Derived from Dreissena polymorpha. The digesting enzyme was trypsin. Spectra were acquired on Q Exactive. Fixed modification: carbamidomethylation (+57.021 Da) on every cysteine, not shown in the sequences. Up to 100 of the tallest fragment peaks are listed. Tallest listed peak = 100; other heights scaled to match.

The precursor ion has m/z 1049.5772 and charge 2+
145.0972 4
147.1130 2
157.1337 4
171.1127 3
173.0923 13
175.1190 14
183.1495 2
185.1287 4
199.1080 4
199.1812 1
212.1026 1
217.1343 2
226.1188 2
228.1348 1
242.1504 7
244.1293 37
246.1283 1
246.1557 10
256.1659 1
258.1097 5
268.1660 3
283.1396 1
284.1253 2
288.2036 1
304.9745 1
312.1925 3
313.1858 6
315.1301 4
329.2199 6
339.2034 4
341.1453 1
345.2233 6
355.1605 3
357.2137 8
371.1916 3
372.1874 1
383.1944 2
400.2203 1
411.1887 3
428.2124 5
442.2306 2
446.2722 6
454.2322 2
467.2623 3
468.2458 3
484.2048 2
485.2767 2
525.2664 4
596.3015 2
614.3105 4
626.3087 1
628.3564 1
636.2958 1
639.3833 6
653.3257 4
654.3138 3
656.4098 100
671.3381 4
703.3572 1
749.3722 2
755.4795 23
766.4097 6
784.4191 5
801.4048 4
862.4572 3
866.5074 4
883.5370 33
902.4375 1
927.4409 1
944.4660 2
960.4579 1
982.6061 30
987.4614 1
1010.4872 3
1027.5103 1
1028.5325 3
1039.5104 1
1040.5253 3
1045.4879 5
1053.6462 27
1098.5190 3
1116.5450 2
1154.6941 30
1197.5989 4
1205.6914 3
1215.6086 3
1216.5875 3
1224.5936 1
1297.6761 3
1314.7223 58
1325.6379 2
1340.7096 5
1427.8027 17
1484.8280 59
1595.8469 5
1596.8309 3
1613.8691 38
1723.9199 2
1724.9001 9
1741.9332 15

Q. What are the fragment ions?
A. 175.12 is y1, 246.16 is y2, 345.22 is y3, 446.27 is y4, 656.41 is y6, 755.48 is y7, 883.54 is y8, 982.61 is y9, 1053.65 is y10, 1154.69 is y11, 1314.72 is y12, 1427.80 is y13, 1484.83 is y14, 1613.87 is y15, 1741.93 is y16, 173.09 is b2, 244.13 is b3, 357.21 is b4, 485.28 is b5, 614.31 is b6, 671.34 is b7, 784.42 is b8, 1045.49 is b10, 1116.55 is b11, 1215.61 is b12, 639.38 is y6-NH3, 866.51 is y8-NH3, 1595.85 is y15-H2O, 1596.83 is y15-NH3, 1723.92 is y16-H2O, 1724.90 is y16-NH3, 862.46 is y16-H2O++, 226.12 is b3-H2O, 339.20 is b4-H2O, 467.26 is b5-H2O, 468.25 is b5-NH3, 596.30 is b6-H2O, 653.33 is b7-H2O, 654.31 is b7-NH3, 766.41 is b8-H2O, 1098.52 is b11-H2O, 1197.60 is b12-H2O, 1325.64 is b13-H2O, 145.10 is a2, 329.22 is a4, 157.13 is internal-AL-CO, 171.11 is internal-GL, 185.13 is internal-AL, 228.13 is internal-VQ, 242.15 is internal-LQ, 256.17 is internal-AAL, 258.11 is internal-QE, 312.19 is internal-PLT, 313.19 is internal-ALQ, 315.13 is internal-QEG, 371.19 is internal-LQE, 400.22 is internal-TAVQ, 428.21 is internal-LQEG, 442.23 is internal-ALQE

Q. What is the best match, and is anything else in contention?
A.
1) TAALQEGLCTAVQVPLTVAR	0.90